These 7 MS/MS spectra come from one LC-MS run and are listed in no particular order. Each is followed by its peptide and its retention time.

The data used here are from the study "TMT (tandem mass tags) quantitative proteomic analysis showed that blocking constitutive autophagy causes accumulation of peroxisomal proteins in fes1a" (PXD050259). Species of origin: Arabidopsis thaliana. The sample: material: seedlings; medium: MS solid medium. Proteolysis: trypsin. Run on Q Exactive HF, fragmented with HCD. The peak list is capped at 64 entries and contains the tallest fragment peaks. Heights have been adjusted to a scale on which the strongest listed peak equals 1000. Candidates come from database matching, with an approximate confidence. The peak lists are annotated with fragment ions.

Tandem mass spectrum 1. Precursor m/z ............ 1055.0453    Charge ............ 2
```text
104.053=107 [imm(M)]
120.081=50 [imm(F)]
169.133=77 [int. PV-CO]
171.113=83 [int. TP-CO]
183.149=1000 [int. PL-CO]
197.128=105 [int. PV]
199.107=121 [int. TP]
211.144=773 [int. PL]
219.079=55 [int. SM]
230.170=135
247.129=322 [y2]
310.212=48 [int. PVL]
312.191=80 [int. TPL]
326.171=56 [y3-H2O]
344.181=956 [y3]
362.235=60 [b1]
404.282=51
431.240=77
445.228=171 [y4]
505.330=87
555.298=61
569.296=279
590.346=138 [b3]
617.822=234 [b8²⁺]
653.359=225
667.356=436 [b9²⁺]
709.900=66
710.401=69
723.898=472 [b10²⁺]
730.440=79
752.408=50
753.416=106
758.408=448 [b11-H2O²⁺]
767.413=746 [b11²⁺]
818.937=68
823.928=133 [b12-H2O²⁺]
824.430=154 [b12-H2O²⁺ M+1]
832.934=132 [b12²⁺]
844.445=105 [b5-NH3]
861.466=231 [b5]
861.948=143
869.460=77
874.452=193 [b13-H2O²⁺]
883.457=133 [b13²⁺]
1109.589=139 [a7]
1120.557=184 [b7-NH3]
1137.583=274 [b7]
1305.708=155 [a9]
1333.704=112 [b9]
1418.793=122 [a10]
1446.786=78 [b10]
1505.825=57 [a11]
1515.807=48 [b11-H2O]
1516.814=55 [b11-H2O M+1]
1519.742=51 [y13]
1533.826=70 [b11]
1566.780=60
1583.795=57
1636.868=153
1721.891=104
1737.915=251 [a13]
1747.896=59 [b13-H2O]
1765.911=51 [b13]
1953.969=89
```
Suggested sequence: (tmtpro)-GIDRDFEPVLSMTPLN(deam)
Confidence in the match: near certain, 99%
Eluted at 77.9 min

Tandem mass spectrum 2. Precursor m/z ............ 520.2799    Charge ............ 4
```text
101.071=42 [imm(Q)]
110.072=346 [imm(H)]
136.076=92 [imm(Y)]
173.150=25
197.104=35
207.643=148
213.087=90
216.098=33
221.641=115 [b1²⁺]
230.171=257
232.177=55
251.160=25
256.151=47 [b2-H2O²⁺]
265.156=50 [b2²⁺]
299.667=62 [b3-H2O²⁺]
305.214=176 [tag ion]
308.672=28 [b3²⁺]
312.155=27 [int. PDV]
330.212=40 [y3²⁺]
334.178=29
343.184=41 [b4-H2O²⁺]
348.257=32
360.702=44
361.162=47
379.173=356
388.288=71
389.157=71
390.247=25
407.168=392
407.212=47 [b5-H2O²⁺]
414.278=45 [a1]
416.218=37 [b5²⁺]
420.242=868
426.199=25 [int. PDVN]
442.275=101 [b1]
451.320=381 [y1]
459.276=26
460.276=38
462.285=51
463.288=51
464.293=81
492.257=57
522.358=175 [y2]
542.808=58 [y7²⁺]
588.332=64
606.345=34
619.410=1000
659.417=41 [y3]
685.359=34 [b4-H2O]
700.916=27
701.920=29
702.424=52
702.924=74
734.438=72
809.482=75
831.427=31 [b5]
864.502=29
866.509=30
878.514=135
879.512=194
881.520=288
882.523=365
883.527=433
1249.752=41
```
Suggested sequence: (tmtpro)-HSSSQYPDVNHAK(tmtpro)
Confidence in the match: near certain, 99%
Eluted at 22.2 min

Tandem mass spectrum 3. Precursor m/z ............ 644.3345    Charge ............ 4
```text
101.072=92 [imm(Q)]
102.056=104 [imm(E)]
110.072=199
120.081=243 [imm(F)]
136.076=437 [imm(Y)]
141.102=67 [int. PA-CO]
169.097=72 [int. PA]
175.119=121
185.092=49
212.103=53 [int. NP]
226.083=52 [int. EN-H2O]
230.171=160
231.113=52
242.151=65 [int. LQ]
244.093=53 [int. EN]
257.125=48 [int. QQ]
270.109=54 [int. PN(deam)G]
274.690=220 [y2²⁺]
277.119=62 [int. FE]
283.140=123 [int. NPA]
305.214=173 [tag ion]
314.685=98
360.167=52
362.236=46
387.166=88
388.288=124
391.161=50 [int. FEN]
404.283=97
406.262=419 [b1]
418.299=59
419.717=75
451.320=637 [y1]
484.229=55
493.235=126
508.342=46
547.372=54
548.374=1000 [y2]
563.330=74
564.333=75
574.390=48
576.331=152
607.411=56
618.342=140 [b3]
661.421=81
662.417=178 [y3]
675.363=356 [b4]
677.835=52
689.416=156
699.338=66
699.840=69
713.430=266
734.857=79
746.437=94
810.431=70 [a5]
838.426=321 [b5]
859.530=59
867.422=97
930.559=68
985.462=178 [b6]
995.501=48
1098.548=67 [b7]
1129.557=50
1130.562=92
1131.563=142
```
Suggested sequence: (tmtpro)-TPN(deam)GYM(ox)LQQFENPANPK(tmtpro)
Confidence in the match: near certain, 98%
Eluted at 63.5 min

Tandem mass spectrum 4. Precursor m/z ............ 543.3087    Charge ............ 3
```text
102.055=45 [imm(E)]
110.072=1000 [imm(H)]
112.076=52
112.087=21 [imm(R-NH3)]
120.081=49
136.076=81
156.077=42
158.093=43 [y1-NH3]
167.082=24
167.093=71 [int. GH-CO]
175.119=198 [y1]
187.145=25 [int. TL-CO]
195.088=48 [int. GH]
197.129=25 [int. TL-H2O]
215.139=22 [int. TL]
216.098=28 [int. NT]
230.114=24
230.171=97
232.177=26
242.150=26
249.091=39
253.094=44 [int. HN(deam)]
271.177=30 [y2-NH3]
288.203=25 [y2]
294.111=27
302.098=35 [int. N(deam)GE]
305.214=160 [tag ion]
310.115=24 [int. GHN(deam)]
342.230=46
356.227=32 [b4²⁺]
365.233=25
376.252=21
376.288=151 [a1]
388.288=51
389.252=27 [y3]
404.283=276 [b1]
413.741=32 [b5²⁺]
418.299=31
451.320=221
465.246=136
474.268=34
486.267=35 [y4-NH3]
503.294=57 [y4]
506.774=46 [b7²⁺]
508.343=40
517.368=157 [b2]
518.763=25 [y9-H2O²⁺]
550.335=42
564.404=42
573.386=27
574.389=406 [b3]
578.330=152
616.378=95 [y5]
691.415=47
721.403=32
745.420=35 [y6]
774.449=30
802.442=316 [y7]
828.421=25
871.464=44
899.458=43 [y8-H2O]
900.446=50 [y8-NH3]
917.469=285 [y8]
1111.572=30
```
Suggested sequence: (tmtpro)-VLGHN(deam)GEINTLR
Confidence in the match: near certain, 99%
Eluted at 48.0 min

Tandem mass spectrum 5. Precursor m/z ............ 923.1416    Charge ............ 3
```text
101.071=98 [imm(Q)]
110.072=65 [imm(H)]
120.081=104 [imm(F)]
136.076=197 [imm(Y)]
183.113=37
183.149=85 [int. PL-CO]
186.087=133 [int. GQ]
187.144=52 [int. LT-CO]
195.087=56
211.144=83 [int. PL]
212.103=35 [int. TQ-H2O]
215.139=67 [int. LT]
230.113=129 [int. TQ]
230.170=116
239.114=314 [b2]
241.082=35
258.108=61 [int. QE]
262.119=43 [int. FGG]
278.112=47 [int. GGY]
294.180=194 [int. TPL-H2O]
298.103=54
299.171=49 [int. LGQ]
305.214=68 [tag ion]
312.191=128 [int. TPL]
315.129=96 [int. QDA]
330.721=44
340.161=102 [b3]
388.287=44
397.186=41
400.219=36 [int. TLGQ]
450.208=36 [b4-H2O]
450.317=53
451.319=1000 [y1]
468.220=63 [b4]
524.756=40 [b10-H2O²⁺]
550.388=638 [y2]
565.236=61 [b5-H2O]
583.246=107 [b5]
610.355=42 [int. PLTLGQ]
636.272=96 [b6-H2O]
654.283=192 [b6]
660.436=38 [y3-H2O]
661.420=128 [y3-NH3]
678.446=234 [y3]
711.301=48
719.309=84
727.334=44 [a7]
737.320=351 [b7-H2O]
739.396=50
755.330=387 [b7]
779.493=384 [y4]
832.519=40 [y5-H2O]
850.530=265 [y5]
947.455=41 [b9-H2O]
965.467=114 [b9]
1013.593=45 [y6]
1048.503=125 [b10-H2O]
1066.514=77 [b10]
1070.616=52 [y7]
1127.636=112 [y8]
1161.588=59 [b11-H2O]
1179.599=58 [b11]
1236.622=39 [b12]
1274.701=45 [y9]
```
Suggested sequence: THTQDATPLTLGQEFGGYATQVK(tmtpro)
Confidence in the match: near certain, 99%
Eluted at 73.7 min

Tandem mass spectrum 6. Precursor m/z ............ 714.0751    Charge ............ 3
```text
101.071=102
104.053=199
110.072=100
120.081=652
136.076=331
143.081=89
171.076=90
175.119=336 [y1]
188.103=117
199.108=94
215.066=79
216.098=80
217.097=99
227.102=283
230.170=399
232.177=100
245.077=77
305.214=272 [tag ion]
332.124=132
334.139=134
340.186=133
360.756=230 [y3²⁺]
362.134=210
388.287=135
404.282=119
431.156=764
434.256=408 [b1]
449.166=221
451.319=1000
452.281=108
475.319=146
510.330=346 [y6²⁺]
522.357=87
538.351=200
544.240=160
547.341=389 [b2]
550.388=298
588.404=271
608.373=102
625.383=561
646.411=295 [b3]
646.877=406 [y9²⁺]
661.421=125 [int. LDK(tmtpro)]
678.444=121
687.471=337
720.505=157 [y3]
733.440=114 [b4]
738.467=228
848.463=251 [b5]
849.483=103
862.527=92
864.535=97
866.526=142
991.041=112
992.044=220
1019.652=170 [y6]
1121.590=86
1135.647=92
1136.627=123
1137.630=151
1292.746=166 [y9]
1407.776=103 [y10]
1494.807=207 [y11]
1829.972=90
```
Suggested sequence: (tmtpro)-ELVSN(deam)ASDALDK(tmtpro)LR
Confidence in the match: near certain, 99%
Eluted at 73.1 min

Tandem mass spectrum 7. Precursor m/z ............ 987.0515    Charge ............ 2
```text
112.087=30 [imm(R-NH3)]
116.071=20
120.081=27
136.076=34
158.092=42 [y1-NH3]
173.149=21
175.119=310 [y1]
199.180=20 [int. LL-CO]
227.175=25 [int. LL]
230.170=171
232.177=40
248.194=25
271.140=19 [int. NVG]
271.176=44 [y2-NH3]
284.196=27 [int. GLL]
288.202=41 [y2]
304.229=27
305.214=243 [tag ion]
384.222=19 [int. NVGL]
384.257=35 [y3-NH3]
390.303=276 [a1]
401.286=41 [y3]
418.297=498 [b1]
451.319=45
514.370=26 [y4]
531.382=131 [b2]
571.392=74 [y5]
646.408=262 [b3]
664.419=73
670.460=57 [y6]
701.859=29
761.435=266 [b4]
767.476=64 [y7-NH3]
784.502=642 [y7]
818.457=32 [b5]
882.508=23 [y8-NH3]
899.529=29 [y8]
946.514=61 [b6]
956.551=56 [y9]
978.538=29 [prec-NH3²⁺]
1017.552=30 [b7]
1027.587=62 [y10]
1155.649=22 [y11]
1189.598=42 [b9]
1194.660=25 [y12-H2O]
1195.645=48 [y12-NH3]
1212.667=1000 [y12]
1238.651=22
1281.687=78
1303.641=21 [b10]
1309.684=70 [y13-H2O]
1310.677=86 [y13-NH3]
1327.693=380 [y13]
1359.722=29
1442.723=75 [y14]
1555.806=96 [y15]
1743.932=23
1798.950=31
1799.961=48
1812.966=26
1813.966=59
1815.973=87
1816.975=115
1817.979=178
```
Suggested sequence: (tmtpro)-ILDN(deam)GQAGDNVGLLLR
Confidence in the match: near certain, 99%
Eluted at 76.3 min